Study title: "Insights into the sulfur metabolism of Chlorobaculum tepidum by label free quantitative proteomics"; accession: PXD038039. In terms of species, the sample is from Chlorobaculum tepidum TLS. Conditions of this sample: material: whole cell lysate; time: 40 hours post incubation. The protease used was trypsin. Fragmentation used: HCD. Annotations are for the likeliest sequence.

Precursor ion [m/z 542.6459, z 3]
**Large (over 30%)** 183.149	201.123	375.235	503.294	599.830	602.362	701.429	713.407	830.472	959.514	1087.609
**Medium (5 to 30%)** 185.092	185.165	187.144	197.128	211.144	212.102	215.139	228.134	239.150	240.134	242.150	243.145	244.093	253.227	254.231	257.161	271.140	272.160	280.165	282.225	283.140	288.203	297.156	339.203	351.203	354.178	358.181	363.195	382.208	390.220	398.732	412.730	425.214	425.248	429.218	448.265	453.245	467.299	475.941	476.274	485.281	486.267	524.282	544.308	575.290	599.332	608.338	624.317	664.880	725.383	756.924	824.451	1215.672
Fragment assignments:
| m/z | ion |
|---|---|
| 183.149 | internal PL-CO |
| 185.092 | internal SP |
| 201.123 | b2 |
| 211.144 | internal PL |
| 228.134 | internal VQ |
| 242.150 | internal LQ |
| 243.145 | y4-H2O++ |
| 257.161 | internal QK |
| 280.165 | b3-H2O |
| 288.203 | y2 |
| 339.203 | internal PLQ |
| 375.235 | y3 |
| 390.220 | b7-NH3++ |
| 398.732 | b7++ |
| 467.299 | internal PLQK |
| 475.941 | y12+++ |
| 476.274 | y12+++ M+1 |
| 485.281 | y4-H2O |
| 486.267 | y4-NH3 |
| 503.294 | y4 |
| 544.308 | y9++ |
| 599.332 | y10-H2O++ |
| 599.830 | y10-NH3++ |
| 602.362 | y5 |
| 608.338 | y10++ |
| 664.880 | y11++ |
| 701.429 | y6 |
| 713.407 | y12++ |
| 725.383 | internal PLQKEE |
| 756.924 | y13++ |
| 830.472 | y7 |
| 959.514 | y8 |
| 1087.609 | y9 |
| 1215.672 | y10 |
Candidate: LSPLQKEEVVQSLR [confident]
Chemical formula: C71H124N20O23 | Mass error: +0.6 ppm | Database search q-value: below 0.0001 | From protein: Magnesium-transporting ATPase, P-type 1 (mgt, Q8KEQ5) | Residues: 594-607 | Species: Chlorobaculum tepidum | Order taken from the database: L13-R14